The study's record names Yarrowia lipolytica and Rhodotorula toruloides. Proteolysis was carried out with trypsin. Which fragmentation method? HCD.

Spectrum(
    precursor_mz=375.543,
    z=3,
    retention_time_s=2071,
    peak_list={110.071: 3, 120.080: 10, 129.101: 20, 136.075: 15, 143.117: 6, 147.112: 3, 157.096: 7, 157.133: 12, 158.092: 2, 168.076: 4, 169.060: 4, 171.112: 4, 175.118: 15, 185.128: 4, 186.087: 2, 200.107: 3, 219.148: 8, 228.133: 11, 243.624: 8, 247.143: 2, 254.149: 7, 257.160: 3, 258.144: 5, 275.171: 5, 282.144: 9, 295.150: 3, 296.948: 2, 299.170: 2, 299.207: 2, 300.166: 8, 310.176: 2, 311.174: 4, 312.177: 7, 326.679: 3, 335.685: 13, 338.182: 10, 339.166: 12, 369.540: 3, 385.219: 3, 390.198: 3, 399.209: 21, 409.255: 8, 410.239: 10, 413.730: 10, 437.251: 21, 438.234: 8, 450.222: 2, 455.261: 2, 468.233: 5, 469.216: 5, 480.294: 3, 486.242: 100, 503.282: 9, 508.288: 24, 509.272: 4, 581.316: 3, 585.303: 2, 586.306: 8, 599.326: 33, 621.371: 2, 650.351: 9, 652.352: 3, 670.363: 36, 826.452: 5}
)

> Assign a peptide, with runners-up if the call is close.
QGLGVALSSHR
Confidence: near certain, 99%

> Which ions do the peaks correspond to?
  486.242 y4
  670.363 y6
  599.326 y5
  508.288 b6-18
  399.209 y3
  437.251 b5-18
  129.101 int(GV-28)
  175.118 y1
  335.685 y6^2
  157.133 int(AL-28)
  339.166 b4-17
  228.133 int(GLG)
  338.182 b4-18
  413.730 y8^2
  282.144 b3-17
  300.166 y5^2
  438.234 b5-17
  243.624 y4^2
  312.177 y2
  157.096 int(GV)
  143.117 int(GL-28)
  468.233 y4-18
  826.452 y8
  469.216 y4-17
  171.112 int(GL)
  168.076 b2-18
  509.272 b6-17
  169.060 b2-17
  185.128 int(AL)
  326.679 y6-18^2
  581.316 y5-18
  200.107 y3^2
  110.071 H immonium
  295.150 y2-17
  652.352 y6-18
  369.540 p-18^3
  385.219 y7^2
  158.092 a2
  455.261 b5
  621.371 b7-18
  299.170 b3
  186.087 b2

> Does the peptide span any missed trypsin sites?
There are none.